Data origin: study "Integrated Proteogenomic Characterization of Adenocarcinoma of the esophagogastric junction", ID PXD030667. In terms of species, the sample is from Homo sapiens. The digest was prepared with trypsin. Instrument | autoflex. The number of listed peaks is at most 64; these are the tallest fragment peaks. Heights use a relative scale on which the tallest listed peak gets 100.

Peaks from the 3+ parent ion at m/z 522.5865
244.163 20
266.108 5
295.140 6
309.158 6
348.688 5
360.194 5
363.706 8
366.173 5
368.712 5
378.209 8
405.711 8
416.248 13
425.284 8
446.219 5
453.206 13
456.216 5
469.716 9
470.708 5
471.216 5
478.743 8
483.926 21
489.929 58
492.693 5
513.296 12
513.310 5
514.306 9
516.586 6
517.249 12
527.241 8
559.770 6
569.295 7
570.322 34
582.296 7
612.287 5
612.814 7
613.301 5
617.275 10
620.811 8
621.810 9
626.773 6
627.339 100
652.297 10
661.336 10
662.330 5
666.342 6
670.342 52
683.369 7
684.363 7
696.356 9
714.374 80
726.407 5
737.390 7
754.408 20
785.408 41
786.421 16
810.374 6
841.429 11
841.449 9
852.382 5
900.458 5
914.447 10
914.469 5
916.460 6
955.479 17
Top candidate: VS[Phospho]KQEEASGGPTAPK
Assignment confidence: 90%
Mods: phosphorylation on S2
Elemental formula: C62H105N18O27P
Precursor mass error: +15.5 ppm
Neutral mass: 1564.738 Da
Residues whose order the peaks leave open: V1-E5, T12-A13, P14-K15
Interpreted peaks: 244.163 = y2, 416.248 = y4, 513.296 = y5, 570.322 = y6, 627.339 = y7, 714.374 = y8, 785.408 = y9, 914.447 = y10, 696.356 = y8-H2O, 348.688 = y8-H2O^2